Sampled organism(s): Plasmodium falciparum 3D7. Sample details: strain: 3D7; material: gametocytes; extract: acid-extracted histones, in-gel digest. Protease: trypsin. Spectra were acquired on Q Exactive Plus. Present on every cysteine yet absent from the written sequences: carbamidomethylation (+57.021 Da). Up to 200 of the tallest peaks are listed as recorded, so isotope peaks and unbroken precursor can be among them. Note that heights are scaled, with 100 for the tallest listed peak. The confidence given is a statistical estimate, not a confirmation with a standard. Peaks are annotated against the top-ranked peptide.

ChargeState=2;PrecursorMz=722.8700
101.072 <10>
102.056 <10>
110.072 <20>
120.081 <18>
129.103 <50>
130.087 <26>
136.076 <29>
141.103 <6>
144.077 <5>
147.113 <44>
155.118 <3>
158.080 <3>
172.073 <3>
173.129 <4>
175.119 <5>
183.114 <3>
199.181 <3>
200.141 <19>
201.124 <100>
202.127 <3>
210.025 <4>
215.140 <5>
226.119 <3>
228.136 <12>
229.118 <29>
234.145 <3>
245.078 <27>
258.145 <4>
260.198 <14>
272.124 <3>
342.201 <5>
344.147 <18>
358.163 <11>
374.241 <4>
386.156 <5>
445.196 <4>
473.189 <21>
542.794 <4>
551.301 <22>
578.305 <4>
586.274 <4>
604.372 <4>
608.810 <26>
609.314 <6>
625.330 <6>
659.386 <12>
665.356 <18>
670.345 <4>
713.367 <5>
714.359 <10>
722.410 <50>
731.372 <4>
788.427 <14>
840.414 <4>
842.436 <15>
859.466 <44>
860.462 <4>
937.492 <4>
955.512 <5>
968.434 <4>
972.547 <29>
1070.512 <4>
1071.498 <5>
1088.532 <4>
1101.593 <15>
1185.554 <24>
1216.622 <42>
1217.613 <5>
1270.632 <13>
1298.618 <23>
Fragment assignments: 147.113: y1, 260.198: y2, 374.241: y3, 659.386: y5, 788.427: y6, 859.466: y7, 972.547: y8, 1101.593: y9, 551.301: y9^2, 1216.622: y10, 608.810: y10^2, 665.356: y11^2, 229.118: b2, 344.147: b3, 473.189: b4, 586.274: b5, 1071.498: b9, 1298.618: b11, 129.103: y1-H2O, 130.087: y1-NH3, 842.436: y7-NH3, 201.124: a2, 445.196: a4, 1270.632: a11, 714.359: parent-NH3^2, 200.141: int NL-CO, 228.136: int NL, 245.078: int DE, 358.163: int IDE, 102.056: immonium E, 202.127: a2 13C, 609.314: y10^2 13C, 860.462: y7 13C
Putative peptide: DIDELAERENLK (0.99)
Mods: none; Molecular formula: C60H101N17O24; Monoisotopic mass: 1443.7205 Da; Error: +3.4 ppm; Cleavages seen: 10 of 11; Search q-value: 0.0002; Taxon: Plasmodium falciparum